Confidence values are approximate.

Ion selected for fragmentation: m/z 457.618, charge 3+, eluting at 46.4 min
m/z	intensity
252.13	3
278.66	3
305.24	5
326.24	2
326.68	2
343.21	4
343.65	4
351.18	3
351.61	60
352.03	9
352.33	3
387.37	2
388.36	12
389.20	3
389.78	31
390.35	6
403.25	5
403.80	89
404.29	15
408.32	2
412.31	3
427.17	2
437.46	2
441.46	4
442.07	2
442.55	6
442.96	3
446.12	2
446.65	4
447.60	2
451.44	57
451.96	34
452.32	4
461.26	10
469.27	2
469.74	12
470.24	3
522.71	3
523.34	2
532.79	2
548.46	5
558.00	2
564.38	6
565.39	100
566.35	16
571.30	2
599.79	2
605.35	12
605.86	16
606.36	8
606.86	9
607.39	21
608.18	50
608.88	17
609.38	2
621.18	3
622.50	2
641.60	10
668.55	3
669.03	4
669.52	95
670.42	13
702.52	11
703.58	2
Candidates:
  [TMTpro]-PGPLHNK[TMTpro] | 0.90
Mods: a TMTpro tag on the N-terminus and a TMTpro tag on K7 | Elemental formula: C50[13C]14H105N13[15N]4O15 | Explained intensity: 52% | Protein match: Putative secreted protease (KY5_3060c, A0A291Q939) | Residues: 147-153
Identified fragments:
451.44 → y1
565.39 → y2
702.52 → y3
352.03 → y3^2
669.52 → b4
403.80 → b5^2
461.26 → b6^2
451.96 → prec-H2O^3
566.35 → y2 iso1
670.42 → b4 iso1
703.58 → y3 iso1

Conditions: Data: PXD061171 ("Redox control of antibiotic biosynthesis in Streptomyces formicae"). Biological source: Streptomyces formicae. Recorded for this sample: material: whole-cell biomass; medium: SFM agar; time: 5 days growth. enzyme=trypsin. MS/MS on Orbitrap Eclipse, fragmentation by CID. MS2 resolution: low (0.5 m/z tolerance).